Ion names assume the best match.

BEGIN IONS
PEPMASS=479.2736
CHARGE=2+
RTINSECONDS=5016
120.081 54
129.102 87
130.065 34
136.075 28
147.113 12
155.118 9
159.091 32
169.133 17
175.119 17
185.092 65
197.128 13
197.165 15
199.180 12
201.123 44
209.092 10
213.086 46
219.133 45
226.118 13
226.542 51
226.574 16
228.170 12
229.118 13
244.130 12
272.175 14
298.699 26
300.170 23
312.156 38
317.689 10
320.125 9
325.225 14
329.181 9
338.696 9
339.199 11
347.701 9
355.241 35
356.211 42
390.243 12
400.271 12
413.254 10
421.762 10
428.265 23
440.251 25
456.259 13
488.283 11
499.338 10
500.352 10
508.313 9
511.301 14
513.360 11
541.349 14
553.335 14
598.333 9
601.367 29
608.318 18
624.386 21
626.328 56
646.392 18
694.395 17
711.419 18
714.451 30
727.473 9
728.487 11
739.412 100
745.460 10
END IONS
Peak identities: 159.091 -> imm. W | 185.092 -> a2 | 201.123 -> y2-H2O | 213.086 -> b2 | 219.133 -> y2 | 312.156 -> b3 | 325.225 -> internal PVK | 413.254 -> internal WLL | 421.762 -> y7++ | 428.265 -> internal KWL | 440.251 -> b4 | 511.301 -> internal PVKW | 541.349 -> internal KWLL | 598.333 -> a5 | 608.318 -> b5-H2O | 624.386 -> internal PVKWL | 626.328 -> b5 | 646.392 -> y5 | 711.419 -> a6 | 739.412 -> b6 | 745.460 -> y6
Match: DPVKWLLS - 99%
Elemental formula: C46H72N10O12
Calculated monoisotopic mass: 956.5331 Da
Precursor error: -0.5 ppm
Share of listed intensity explained: 43%
Bonds covered: 6 of 7
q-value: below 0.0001
Organism: Fervidobacterium pennivorans
Measured neutral mass: 956.533 Da

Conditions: This one is from Fervidobacterium pennivorans DSM 9078. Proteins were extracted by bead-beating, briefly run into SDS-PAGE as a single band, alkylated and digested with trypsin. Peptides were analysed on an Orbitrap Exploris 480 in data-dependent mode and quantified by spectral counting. Recorded for this sample: strain: DSM 9078; genome: CP003260. Peptides were generated by digestion with trypsin. Instrument used: Orbitrap Exploris 480.